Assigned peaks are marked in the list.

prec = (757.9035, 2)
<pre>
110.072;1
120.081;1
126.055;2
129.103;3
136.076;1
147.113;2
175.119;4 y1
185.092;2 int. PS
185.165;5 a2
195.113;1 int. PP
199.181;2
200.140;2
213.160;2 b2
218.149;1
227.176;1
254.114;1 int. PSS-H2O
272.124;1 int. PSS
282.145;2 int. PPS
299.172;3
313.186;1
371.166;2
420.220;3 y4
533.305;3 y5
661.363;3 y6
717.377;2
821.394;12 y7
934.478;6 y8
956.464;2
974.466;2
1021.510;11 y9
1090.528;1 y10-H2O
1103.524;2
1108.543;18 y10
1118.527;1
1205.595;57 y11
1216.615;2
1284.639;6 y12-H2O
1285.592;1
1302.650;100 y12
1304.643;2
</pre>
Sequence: VLPPSSLC(+57.02)QLSSAR, probability 99%
Mods: carbamidomethylation on C8
Molecular formula: C64H111N19O21S
Precursor error: +0.1 ppm
Bond coverage: 10 of 13
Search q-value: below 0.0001
Taxon: Ovis aries
Neutral mass: 1513.792 Da
Order not fixed by the main ion series: V1-L2, S11-A13
Probably mixed in: IGQLEEQLEQEAK (2+, m/z 757.89): y1 147.113, y2 218.149, b3 299.172, y6 717.377, y9 1103.524, y10 1216.615

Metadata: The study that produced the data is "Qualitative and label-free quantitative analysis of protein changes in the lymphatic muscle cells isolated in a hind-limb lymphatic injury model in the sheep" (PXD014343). Origin (species): Ovis aries. The sample: material: primary lymphatic muscle cells (cultured); medium: DMEM high glucose with 10% fetal bovine serum; pooling: cells pooled from three sheep by leg of origin. Enzyme: trypsin. Spectra were acquired on Q Exactive.